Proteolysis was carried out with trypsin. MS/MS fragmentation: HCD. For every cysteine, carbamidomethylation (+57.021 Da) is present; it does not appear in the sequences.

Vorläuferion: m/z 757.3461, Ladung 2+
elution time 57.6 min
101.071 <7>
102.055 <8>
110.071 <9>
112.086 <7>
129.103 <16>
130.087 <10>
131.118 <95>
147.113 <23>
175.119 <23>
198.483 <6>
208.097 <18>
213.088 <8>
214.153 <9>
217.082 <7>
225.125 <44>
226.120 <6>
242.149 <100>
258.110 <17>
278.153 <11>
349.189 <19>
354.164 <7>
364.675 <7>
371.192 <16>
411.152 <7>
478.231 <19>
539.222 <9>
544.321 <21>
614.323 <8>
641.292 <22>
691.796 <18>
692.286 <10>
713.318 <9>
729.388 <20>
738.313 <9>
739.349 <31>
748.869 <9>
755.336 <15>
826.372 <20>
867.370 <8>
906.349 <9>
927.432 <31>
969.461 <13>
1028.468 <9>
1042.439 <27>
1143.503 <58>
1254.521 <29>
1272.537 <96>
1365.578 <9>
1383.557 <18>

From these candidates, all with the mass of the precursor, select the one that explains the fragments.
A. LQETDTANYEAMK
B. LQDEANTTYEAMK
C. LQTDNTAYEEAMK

Select A (LQETDTANYEAMK). Matched b and y ions per candidate: 13 for A, 8 for B and 6 for C.

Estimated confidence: 0.99
Peak labels:
242.149 → b2
1272.537 → y11
1143.503 → y10
225.125 → b2-NH3
927.432 → y8
1254.521 → y11-H2O
1042.439 → y9
147.113 → y1
641.292 → y5
826.372 → y7
478.231 → y4
349.189 → y3
691.796 → y12-H2O++
1383.557 → y12-NH3
258.110 → internal QE
371.192 → b3
129.103 → y1-H2O
755.336 → y6
278.153 → y2
130.087 → y1-NH3
692.286 → y12-NH3++
214.153 → a2
738.313 → y6-NH3
102.055 → immonium E
101.071 → immonium Q
217.082 → internal TD
354.164 → b3-NH3